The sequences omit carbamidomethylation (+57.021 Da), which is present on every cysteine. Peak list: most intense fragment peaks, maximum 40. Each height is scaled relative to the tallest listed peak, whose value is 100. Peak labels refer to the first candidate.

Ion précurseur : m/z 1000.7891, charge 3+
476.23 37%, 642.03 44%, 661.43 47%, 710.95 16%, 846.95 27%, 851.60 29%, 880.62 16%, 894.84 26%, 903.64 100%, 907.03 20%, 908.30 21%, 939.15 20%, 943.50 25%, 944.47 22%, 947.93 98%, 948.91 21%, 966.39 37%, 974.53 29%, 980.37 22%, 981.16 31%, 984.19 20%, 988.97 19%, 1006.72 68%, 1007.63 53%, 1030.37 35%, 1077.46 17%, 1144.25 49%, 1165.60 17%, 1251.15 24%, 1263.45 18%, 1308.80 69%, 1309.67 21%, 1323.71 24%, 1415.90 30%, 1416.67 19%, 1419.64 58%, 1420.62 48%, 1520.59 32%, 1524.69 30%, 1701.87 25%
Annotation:
y10++: 661.43
y11++ +V: 710.95
y14++ +NYD: 907.03
y15++ +F: 980.37
y16++ +V: 1030.37
y18++ +DI: 1144.25
y20++ +DV: 1251.15
y21++ +D: 1308.80
y23++ +DV: 1415.90
y17-H2O++: 1077.46
Assignment: GIDVDDVDIVFNYDVPDNEEYYVHR (90%)
Modified residues: none | Formula: C134H190N32O47 | Bonds covered: 9 of 24 | Order not shown by the fragments: G1-I2, D3-V4, D6-V7, D8-I9, N12-D14, P16-R25

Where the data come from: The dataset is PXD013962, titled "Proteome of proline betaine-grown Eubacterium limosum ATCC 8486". Derived from Eubacterium limosum. Enzymatic digestion was performed using trypsin. Spectra from Orbitrap Fusion. The fragment scans are low resolution (about ±0.5 m/z).